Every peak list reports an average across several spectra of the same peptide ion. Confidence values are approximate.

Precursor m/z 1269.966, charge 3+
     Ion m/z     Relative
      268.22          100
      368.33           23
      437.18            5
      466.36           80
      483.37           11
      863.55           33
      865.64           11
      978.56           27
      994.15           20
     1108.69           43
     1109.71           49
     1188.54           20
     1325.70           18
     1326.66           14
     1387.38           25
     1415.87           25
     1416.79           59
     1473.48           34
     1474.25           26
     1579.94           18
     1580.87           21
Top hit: GKPVAVVVLDGWGEANPDQYNC(cam)IHVAQTPVMDSLK
Reliability: weak, 60%
Peak annotations: 1108.69 y19^2+, 1473.48 y26^2+, 863.55 b9, 978.56 b10, 1415.87 y25^2+, 1387.38 y24^2+ or b26-NH3^2+, 1580.87 y14-H2O, 1188.54 y11, 1325.70 y12, 1326.66 y12 isotope

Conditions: The sample analysed here came from Zea mays. The technique used to fragment the peptides was HCD. MS2 resolution: low (0.5 m/z tolerance).